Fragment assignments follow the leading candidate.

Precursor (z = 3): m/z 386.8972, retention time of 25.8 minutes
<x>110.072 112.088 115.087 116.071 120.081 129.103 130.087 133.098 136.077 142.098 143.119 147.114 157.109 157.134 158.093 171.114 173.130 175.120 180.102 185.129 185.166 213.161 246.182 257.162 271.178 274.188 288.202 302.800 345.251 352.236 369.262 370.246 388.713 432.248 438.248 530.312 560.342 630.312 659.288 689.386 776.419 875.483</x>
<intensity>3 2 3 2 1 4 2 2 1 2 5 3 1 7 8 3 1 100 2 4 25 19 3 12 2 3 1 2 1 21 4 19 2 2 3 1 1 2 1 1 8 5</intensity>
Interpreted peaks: 147.11 = y1 | 246.18 = y2 | 432.25 = y4 | 560.34 = y5 | 689.39 = y6 | 776.42 = y7 | 388.71 = y7^2 | 875.48 = y8 | 438.25 = y8^2 | 530.31 = y10^2 | 171.11 = b2 | 129.10 = y1-H2O | 130.09 = y1-NH3 | 143.12 = a2
Proposed peptide: VAIVSEKGEVK (fairly confident, 90%)
Formula: C51H91N13O17 | Intensity explained: 15% | Bonds covered: 9 of 10 | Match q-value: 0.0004 | Neutral mass: 1157.670 Da | Order not fixed by the main ion series: G8-E9

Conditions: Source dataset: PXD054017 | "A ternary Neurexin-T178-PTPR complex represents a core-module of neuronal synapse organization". Organisms in this study: Mus musculus and Rattus norvegicus. The protease used was trypsin. Fragmentation was done with HCD.